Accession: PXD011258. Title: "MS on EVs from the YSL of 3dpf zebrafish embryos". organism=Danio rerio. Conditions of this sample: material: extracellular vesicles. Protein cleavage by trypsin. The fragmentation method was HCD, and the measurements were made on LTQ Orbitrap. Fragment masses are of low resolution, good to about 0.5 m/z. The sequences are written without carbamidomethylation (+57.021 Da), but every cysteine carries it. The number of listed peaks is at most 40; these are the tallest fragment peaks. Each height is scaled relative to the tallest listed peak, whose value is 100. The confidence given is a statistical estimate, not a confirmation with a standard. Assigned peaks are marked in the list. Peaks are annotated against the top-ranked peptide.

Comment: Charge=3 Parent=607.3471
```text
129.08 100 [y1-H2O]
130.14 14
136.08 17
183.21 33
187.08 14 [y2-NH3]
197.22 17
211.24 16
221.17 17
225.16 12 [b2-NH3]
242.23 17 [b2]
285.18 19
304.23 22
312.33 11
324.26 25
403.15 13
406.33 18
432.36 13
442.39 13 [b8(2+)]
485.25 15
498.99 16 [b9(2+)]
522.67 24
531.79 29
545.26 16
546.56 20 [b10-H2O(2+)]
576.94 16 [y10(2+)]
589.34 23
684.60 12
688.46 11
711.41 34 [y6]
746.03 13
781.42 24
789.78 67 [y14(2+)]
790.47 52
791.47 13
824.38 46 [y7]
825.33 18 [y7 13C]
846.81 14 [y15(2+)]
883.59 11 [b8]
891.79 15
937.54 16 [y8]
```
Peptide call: KIPLTDNTLIEQHLGK
Estimated confidence: probable
Formula: C81H138N22O25
Calculated monoisotopic mass: 1819.0203 Da
Share of listed intensity explained: 46%
Backbone bonds with an ion: 6 of 15
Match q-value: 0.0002
Protein: Ribosomal protein L7-like 1 (rpl7l1, Q6PFJ0)
Protein positions: 165-180
Measured neutral mass: 1819.019 Da
Order not fixed by the main ion series: P3-D6, N7-T8, E11-K16